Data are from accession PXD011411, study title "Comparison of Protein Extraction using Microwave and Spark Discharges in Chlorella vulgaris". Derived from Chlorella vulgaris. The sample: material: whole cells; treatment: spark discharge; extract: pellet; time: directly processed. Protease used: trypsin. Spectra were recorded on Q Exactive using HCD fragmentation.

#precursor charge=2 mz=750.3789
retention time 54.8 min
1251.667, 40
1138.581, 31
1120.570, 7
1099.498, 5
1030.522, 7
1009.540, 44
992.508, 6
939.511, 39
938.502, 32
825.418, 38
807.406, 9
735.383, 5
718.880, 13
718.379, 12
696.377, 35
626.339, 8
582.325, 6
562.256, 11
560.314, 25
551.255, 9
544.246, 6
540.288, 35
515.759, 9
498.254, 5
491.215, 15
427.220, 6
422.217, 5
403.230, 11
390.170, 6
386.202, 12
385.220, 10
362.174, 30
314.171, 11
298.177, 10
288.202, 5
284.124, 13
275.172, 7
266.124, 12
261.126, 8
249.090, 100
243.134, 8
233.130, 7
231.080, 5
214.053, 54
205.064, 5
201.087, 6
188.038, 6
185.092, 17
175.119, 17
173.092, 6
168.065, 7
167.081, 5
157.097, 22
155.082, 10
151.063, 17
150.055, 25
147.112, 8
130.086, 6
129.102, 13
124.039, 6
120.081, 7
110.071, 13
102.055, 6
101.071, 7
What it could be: {"TM[Oxidation]LEAIEGVHQQK": "firm"}
Mods: oxidation on M2
Molecular formula: C63H106N18O22S
Calculated mass: 1498.7450 Da
Precursor mass error: -1.2 ppm
Bond coverage: 10 of 12
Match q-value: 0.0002
From protein: Uncharacterized protein (D9Q98_003956, A0A9D4YXY1)
Protein's organism: Chlorella vulgaris
Residues whose order the peaks leave open: T1-M2, G8-V9
Fragment matches: 147.112: y1 +K; 275.172: y2 +Q; 403.230: y3 +Q; 540.288: y4 +H; 696.377: y6 +GV; 825.418: y7 +E; 938.502: y8 +I; 1009.540: y9 +A; 1138.581: y10 +E; 1251.667: y11 +L; 626.339: y11++; 249.090: b2 +TM[Oxidation]; 362.174: b3 +L; 491.215: b4 +E; 562.256: b5 +A; 129.102: y1-H2O; 130.086: y1-NH3; 385.220: y3-H2O; 386.202: y3-NH3; 807.406: y7-H2O; 992.508: y9-NH3; 1120.570: y10-H2O; 185.092: b2-CH4SO; 231.080: b2-H2O; 298.177: b3-CH4SO; 427.220: b4-CH4SO; 498.254: b5-CH4SO; 544.246: b5-H2O; 718.379: precursor-CH4SO++; 157.097: internal-GV; 173.092: internal-EA-CO; 201.087: internal-EA; 233.130: internal-M[Oxidation]L-CO; 243.134: internal-LE; 261.126: internal-M[Oxidation]L; 266.124: internal-HQ; 314.171: internal-LEA; 390.170: internal-M[Oxidation]LE; 422.217: internal-GVHQ; 101.071: Q immonium; 102.055: E immonium; 110.071: H immonium; 718.880: precursor-CH4SO++ isotope